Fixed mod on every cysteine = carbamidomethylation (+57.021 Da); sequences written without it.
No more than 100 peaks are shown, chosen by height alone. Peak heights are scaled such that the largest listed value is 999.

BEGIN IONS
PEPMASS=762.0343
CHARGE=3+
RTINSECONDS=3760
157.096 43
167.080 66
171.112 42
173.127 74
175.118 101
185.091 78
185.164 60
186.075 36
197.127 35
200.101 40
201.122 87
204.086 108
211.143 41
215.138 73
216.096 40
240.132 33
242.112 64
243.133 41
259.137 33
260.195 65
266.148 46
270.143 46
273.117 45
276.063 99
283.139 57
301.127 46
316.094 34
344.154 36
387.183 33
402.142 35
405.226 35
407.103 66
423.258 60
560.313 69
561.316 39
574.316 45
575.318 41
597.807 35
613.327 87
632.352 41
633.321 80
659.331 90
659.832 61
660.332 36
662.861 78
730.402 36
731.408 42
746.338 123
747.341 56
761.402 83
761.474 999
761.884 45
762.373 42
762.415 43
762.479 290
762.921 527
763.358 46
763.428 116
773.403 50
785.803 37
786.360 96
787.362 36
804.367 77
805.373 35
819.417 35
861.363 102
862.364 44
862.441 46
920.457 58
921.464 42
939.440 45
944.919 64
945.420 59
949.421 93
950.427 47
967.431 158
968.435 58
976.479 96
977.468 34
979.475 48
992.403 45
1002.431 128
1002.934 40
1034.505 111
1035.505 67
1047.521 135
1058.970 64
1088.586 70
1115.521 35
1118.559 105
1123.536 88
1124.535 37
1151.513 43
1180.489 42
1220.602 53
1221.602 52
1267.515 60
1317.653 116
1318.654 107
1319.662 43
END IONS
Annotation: [(260.195, "y2"), (423.258, "y3"), (560.313, "y4"), (819.417, "y6"), (920.457, "y7"), (1034.505, "y8"), (1220.602, "y10"), (1317.653, "y11"), (659.331, "y11²⁺"), (804.367, "b8"), (967.431, "b9"), (1151.513, "b11"), (211.143, "b2-NH3"), (786.360, "b8-H2O"), (949.421, "b9-H2O"), (939.440, "a9"), (387.183, "VDAT internal"), (561.316, "y4+i"), (659.832, "y11²⁺+i"), (660.332, "y11²⁺+2i"), (787.362, "b8-H2O+i"), (805.373, "b8+i"), (921.464, "y7+i"), (950.427, "b9-H2O+i"), (968.435, "b9+i"), (1035.505, "y8+i"), (1221.602, "y10+i"), (1318.654, "y11+i"), (1319.662, "y11+2i")]
Putative peptide: KVDATDSSYPSVNTCVHYLK
Conf.: 0.99
Precursor mass error: -1.3 ppm; Intensity explained: 24%; Bond coverage: 10 of 19; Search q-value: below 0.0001; Source protein: E3 ubiquitin-protein ligase (HECTD1, A0A671UDV7); Organism: Sparus aurata; Precursor neutral mass: 2283.081 Da; Stretches of unproven order: K1-S8, C15-V16, L19-K20

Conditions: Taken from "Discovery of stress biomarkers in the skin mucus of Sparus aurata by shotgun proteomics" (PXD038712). The sample derives from Sparus aurata. Experimental condition: material: skin mucus; treatment: hypoxia. Enzyme: trypsin. Data were collected on Q Exactive.